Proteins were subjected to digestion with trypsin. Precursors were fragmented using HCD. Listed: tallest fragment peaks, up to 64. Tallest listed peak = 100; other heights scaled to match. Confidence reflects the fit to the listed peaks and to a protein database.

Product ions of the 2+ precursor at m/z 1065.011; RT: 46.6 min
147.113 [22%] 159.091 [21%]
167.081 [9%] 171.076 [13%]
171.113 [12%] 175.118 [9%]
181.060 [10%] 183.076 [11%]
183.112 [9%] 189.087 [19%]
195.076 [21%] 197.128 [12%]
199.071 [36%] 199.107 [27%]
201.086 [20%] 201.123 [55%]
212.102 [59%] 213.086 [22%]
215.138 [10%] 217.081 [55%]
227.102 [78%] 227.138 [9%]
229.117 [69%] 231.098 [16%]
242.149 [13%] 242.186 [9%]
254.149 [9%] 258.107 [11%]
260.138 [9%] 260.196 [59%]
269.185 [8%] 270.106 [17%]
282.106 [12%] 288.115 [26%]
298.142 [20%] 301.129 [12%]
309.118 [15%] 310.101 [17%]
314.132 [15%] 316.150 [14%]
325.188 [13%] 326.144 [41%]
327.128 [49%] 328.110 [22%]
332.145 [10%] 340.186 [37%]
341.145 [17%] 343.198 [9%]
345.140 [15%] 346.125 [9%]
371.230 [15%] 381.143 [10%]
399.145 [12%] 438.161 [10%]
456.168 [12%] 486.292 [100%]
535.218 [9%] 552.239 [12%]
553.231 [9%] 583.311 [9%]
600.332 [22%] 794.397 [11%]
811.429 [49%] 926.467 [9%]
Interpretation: VESEAGLTETWN[Deamidated]PNNPELK
Confidence: 45%
Alternatives: VESEAGLTETWNPNNPELK as its M+1 isotope (40%)
Measured neutral mass: 2128.007 Da
Peak labels for the leading candidate:
y4	486.292
b2	229.117
y2	260.196
a2	201.123
int. N[Deamidated]PN	327.128
y7	811.429
int. PNN	326.144
int. PEL	340.186
int. ESE-H2O	328.110
y5	600.332
y1	147.113
Imm-W	159.091
b3-H2O	298.142
int. NPE	341.145
int. TET-H2O	314.132
int. SEAG	345.140
y3-H2O	371.230
b3	316.150
int. AGL	242.149
int. PNNPE	552.239
y7-NH3	794.397
int. EAG	258.107
int. TET	332.145
int. ESE	346.125
int. AGLT	343.198
y2-H2O	242.186
y5-NH3	583.311